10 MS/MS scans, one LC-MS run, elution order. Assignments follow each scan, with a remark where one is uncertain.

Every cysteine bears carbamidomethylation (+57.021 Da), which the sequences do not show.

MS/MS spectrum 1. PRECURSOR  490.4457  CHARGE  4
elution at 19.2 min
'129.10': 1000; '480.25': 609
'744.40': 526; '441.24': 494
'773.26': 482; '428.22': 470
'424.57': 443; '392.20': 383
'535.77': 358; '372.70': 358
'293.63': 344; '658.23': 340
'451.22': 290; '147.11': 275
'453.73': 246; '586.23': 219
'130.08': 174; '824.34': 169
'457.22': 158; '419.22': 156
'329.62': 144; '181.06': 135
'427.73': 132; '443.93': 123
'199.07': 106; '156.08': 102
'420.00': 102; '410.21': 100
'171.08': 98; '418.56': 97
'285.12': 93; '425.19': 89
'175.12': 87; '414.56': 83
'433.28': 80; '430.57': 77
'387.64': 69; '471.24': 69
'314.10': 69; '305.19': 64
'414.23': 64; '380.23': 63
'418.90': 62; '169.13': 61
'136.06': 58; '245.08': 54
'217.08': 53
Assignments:
  129.10 y1-H2O
  130.08 y1-NH3
  147.11 y1
  171.08 b3-H2O^2+
  199.07 int ES-H2O
  217.08 int ES
  245.08 int DE
  329.62 b6-H3PO4^2+
  372.70 y7^2+
  427.73 y8-H2O^2+
  428.22 y8-NH3^2+
  433.28 y4
  471.24 y9-H2O^2+
  480.25 y9^2+
  535.77 y10-H2O^2+
  658.23 b6-H3PO4
  744.40 y7
  773.26 b7-H3PO4
Proposed sequence: KDDDS(ph)DDESQSSHTGKK
Confidence in the match: 85%
Close rivals: other (15%)

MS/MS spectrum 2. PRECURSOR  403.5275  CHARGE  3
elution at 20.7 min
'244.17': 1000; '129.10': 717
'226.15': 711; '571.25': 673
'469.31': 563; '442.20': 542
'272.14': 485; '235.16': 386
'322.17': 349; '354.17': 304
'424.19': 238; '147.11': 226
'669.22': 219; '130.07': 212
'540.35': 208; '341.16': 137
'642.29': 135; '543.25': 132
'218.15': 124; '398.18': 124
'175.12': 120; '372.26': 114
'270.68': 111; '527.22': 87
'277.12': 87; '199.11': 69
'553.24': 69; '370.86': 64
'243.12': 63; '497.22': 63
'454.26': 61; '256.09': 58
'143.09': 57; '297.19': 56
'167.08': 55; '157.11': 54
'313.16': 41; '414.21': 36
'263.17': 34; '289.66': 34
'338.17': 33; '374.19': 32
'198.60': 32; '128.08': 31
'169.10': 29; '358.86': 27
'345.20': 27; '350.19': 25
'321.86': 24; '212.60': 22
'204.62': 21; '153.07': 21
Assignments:
  129.10 y1-H2O
  147.11 y1
  169.10 int AP
  226.15 y2-H2O
  235.16 y4^2+
  244.17 y2
  270.68 y5^2+
  272.14 b2
  297.19 int APK
  341.16 b3-H3PO4
  370.86 prec-H3PO4^3+
  372.26 y3
  442.20 b4-H3PO4
  469.31 y4
  540.35 y5
  571.25 b5-H3PO4
  642.29 b6-H3PO4
  669.22 b5
Proposed sequence: RDS(ph)TEAPKPK
Confidence in the match: 85%
Close rivals: RDST(ph)EAPKPK (10%)

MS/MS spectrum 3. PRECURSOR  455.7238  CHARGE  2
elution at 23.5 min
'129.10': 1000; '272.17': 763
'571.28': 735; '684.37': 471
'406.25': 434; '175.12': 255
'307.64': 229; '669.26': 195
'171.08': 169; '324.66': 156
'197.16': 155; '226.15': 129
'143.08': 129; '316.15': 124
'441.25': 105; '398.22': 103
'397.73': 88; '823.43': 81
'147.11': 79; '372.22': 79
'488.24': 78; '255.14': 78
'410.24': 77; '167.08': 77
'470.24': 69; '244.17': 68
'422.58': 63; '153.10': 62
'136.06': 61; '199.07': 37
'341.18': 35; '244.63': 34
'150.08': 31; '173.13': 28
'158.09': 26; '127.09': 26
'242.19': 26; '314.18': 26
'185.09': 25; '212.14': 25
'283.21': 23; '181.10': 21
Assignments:
  158.09 y1-NH3
  167.08 int SP-H2O
  175.12 y1
  185.09 int SP
  242.19 b2
  244.63 y4^2+
  255.14 y2-NH3
  272.17 y2
  470.24 y4-H2O
  488.24 y4
  571.28 y5-H3PO4
  669.26 y5
  684.37 y6-H3PO4
Proposed sequence: KIT(ph)ESPR
Confidence in the match: 75%
Close rivals: KITES(ph)PR (25%)

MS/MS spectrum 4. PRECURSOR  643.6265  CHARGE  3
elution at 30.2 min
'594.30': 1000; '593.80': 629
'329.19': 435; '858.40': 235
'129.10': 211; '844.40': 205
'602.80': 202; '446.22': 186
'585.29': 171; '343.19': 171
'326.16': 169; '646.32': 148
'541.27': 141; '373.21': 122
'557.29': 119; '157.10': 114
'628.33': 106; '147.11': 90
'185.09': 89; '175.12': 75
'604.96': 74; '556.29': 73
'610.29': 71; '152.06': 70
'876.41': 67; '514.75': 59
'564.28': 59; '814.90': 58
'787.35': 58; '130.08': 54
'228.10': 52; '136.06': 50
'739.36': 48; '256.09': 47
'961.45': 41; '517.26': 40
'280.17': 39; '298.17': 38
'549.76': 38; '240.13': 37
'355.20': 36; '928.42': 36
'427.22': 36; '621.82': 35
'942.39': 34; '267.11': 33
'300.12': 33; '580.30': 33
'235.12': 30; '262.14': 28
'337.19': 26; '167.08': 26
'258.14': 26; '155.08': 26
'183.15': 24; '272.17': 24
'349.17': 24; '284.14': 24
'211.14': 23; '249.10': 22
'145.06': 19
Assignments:
  129.10 y1-H2O
  130.08 y1-NH3
  147.11 y1
  157.10 a2
  167.08 b2-H2O
  185.09 b2
  258.14 y2-H2O
  280.17 b3-H2O
  298.17 b3
  326.16 b6^2+
  355.20 y3-H2O
  373.21 y3
  427.22 b4
  556.29 y10^2+
  557.29 y5
  564.28 b5
  628.33 y6
  739.36 y7-H2O
Proposed sequence: SPLEHSS(ph)PEKEAPSPEK
Confidence in the match: 75%
Close rivals: SPLEHS(ph)SPEKEAPSPEK (25%)

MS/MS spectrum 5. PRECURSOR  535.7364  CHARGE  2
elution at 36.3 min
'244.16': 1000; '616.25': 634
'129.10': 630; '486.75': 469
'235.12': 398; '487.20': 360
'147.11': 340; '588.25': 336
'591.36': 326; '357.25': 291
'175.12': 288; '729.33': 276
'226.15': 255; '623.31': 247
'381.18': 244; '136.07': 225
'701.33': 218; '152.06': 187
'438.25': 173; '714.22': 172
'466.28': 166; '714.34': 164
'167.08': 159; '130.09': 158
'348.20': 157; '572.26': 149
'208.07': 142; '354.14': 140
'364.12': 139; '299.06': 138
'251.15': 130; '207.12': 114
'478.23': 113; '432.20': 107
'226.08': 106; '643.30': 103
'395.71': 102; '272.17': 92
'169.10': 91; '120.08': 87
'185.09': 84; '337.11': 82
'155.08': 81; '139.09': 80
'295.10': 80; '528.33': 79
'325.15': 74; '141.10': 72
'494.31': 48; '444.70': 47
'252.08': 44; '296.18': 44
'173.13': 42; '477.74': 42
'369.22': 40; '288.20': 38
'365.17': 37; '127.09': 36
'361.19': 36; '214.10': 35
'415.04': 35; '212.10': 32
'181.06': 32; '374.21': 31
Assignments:
  129.10 y1-H2O
  130.09 y1-NH3
  147.11 y1
  208.07 b2-H2O
  226.08 b2
  226.15 y2-H2O
  244.16 y2
  295.10 b3-H2O
  296.18 y5^2+
  348.20 int PHL
  357.25 y3
  365.17 b7-H3PO4^2+
  374.21 y7-H3PO4^2+
  486.75 prec-H3PO4^2+
  494.31 y4
  591.36 y5
  616.25 b6-H3PO4
  714.22 b6
  729.33 b7-H3PO4
Proposed sequence: (pyro)-QNSS(ph)PHLPK
Confidence in the match: 65%
Close rivals: (pyro)-QNS(ph)SPHLPK (35%)

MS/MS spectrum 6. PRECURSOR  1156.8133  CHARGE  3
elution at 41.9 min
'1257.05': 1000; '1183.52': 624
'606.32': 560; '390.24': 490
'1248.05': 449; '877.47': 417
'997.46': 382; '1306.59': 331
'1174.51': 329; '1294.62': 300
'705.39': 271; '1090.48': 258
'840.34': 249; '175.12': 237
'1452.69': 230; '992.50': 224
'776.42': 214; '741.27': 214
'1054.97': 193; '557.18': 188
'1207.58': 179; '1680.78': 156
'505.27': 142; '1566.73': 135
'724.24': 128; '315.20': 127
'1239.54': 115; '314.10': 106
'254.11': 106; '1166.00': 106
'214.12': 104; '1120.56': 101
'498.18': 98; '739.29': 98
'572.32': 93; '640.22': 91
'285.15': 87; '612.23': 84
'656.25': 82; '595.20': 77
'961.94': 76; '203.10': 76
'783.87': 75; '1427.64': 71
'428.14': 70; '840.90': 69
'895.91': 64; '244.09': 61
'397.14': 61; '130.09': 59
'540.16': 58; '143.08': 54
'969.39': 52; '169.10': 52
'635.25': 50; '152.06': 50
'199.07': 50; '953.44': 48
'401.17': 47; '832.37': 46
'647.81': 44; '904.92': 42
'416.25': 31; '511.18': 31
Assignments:
  175.12 y1
  203.10 b2
  244.09 int NE
  390.24 y3
  505.27 y4
  606.32 y5
  647.81 y12^2+
  705.39 y6
  776.42 y7
  783.87 y15^2+
  832.37 y16-NH3^2+
  840.90 y16^2+
  877.47 y8
  895.91 y17-H2O^2+
  904.92 y17^2+
  953.44 y18-NH3^2+
  961.94 y18^2+
  992.50 y9
  997.46 y19^2+
  1054.97 y20^2+
  1090.48 y21^2+
  1120.56 y10
  1174.51 y23-H2O^2+
  1183.52 y23^2+
  1207.58 y11
  1248.05 y24-H2O^2+
  1257.05 y24^2+
  1294.62 y12
  1306.59 y25^2+
  1452.69 y14
  1566.73 y15
  1680.78 y16
Proposed sequence: TTS(ph)EDNEVFGEADANQNNGTSSQDTAVTDSKR
Confidence in the match: 90%

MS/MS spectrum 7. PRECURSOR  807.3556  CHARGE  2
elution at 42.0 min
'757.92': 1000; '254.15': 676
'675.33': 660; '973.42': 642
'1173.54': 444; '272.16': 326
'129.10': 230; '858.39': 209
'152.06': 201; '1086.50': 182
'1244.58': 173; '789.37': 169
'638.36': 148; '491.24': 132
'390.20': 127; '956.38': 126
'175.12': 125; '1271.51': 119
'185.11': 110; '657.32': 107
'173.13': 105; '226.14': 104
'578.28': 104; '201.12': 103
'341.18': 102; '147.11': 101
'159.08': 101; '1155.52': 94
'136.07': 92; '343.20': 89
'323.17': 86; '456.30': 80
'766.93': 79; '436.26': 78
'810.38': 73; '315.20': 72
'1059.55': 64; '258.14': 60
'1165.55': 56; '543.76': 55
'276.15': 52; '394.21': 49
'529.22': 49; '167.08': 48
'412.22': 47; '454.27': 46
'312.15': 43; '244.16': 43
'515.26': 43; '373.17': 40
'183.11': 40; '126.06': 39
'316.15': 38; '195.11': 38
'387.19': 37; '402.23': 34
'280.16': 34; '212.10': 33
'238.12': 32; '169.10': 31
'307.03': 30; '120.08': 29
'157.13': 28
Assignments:
  129.10 y1-H2O
  147.11 y1
  159.08 b2
  173.13 int SL-CO
  183.11 int SL-H2O
  201.12 int SL
  212.10 int NP
  244.16 a3
  254.15 b3-H2O
  258.14 y2-H2O
  272.16 b3
  276.15 y2
  315.20 a4
  316.15 int SLD
  343.20 b4
  373.17 y3-NH3
  387.19 int ASLD
  390.20 y3
  412.22 b5-H2O
  491.24 y4
  529.22 int PSTNE
  543.76 y10-H3PO4^2+
  578.28 y5
  657.32 y6-H2O
  675.33 y6
  789.37 y7
  858.39 y8-H3PO4
  956.38 y8
  973.42 y9-H3PO4
  1086.50 y10-H3PO4
  1173.54 y11-H3PO4
  1244.58 y12-H3PO4
  1271.51 y11
Proposed sequence: ASLASLDS(ph)NPSTNEK
Confidence in the match: 99%

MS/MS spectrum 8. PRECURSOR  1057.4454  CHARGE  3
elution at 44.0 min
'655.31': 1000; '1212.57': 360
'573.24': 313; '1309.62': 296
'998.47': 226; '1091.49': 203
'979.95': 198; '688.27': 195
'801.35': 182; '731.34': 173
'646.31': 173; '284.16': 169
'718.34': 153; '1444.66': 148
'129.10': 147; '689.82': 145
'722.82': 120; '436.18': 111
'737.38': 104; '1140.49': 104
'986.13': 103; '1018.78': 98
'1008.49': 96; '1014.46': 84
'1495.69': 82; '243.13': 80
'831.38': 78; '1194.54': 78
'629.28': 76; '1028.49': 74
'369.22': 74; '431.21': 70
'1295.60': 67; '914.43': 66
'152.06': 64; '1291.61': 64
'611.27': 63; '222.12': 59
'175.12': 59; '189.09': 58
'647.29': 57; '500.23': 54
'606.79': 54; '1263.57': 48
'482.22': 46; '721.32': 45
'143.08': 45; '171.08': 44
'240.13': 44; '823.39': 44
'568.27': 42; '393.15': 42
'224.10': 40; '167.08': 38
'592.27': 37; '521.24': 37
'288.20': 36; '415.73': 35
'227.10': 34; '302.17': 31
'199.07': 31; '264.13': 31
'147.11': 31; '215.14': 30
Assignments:
  129.10 y1-H2O
  143.08 int AA
  147.11 y1
  171.08 b2-H2O
  189.09 b2
  215.14 int TL
  227.10 int PE
  243.13 int LE
  284.16 b3-H2O
  302.17 b3
  431.21 b4
  436.18 y3
  500.23 b5-H2O
  573.24 y4
  606.79 y10^2+
  629.28 b6-H2O
  646.31 y11-H2O^2+
  647.29 b6
  655.31 y11^2+
  688.27 y5
  689.82 y12-H3PO4^2+
  801.35 y6
  914.43 y7
  998.47 b10-H3PO4
  1028.49 y8
  1194.54 y10-H2O
  1212.57 y10
  1291.61 y11-H2O
  1295.60 b13-H3PO4
  1309.62 y11
  1495.69 b15-H3PO4
Proposed sequence: STLESEKPGS(ph)PEAAETS(ph)PPSNIIDHCEK
Confidence in the match: 95%

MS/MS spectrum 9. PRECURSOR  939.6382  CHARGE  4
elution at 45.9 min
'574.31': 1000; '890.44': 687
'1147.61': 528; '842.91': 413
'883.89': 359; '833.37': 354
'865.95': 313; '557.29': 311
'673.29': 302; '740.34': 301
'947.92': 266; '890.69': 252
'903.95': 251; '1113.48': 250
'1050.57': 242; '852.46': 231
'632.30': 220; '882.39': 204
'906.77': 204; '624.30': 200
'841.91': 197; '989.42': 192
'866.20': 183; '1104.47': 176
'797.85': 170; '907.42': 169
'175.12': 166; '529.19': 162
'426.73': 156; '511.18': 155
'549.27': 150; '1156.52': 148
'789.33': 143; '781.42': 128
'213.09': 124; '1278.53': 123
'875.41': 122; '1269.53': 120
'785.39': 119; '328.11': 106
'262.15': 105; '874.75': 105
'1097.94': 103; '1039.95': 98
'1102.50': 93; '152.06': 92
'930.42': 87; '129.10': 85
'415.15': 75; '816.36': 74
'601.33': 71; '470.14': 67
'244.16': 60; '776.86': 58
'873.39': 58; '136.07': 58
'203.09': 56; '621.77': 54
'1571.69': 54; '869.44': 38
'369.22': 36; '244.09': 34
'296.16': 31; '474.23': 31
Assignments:
  175.12 y1
  213.09 b2
  328.11 b3
  415.15 b4
  511.18 b5-H2O
  529.19 b5
  632.30 y11-H3PO4^2+
  740.34 y13-H3PO4^2+
  789.33 y13^2+
  797.85 y14-H3PO4^2+
  833.37 y15-H3PO4^2+
  883.89 y16-H3PO4^2+
  947.92 y17-H3PO4^2+
  989.42 b9
  1097.94 y19^2+
  1102.50 b10
  1113.48 y20-H3PO4^2+
  1278.53 y23-H3PO4^2+
Proposed sequence: DPDSNPYSLLDNTESDQTADTDASESHHS(ph)TNRR
Confidence in the match: 25%
Close rivals: DPDSNPYSLLDNTESDQTADTDASES(ph)HHSTNRR (25%); DPDSNPYSLLDNTESDQTADTDAS(ph)ESHHSTNRR (20%); DPDSNPYSLLDNTESDQTADTDASESHHST(ph)NRR (15%)

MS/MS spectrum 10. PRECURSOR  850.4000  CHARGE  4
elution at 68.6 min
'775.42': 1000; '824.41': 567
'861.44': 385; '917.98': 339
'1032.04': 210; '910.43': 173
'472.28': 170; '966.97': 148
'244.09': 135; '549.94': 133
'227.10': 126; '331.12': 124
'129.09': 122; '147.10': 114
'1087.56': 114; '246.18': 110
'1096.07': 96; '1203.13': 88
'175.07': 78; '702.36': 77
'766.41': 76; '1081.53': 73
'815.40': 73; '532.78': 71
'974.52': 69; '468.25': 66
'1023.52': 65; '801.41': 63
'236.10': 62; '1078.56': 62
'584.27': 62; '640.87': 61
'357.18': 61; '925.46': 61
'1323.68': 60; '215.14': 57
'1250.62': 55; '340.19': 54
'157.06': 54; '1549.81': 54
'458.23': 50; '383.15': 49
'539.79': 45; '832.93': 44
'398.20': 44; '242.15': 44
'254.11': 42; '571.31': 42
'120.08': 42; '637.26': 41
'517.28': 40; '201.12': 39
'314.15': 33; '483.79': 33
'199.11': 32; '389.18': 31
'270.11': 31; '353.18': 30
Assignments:
  157.06 b2-H2O
  175.07 b2
  199.11 int PE-CO
  215.14 int TL
  227.10 int PE
  242.15 int LQ
  244.09 b3-H2O
  246.18 y2
  270.11 int GDP
  331.12 b4-H3PO4
  340.19 int PEL
  357.18 int LQD
  398.20 int PGDK
  458.23 int TLQD
  468.25 int PELQ
  472.28 y4
  483.79 y9-H3PO4^2+
  532.78 y9^2+
  549.94 y15^3+
  584.27 int PGDKAD
  640.87 y12-H3PO4^2+
  775.42 y15-H3PO4^2+
  815.40 y15-H2O^2+
  824.41 y15^2+
  832.93 y16-H3PO4^2+
  861.44 y17-H3PO4^2+
  910.43 y17^2+
  917.98 y18-H3PO4^2+
  966.97 y18^2+
  974.52 y19-H3PO4^2+
  1023.52 y19^2+
  1032.04 y20-H3PO4^2+
  1096.07 y21-H3PO4^2+
  1203.13 y23-H3PO4^2+
  1250.62 y11
Proposed sequence: SSSS(ph)PELQTLQDILGDPGDKADVGRLS(ph)PEVK
Confidence in the match: 55%
Close rivals: SSS(ph)SPELQTLQDILGDPGDKADVGRLS(ph)PEVK (25%); SS(ph)SSPELQTLQDILGDPGDKADVGRLS(ph)PEVK (10%); S(ph)SSSPELQTLQDILGDPGDKADVGRLS(ph)PEVK (5%)

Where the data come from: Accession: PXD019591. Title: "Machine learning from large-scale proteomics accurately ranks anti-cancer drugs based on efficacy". Biological source: Homo sapiens. Recorded for this sample: material: cancer cell line. Enzyme: trypsin. Which instrument? Q Exactive Plus.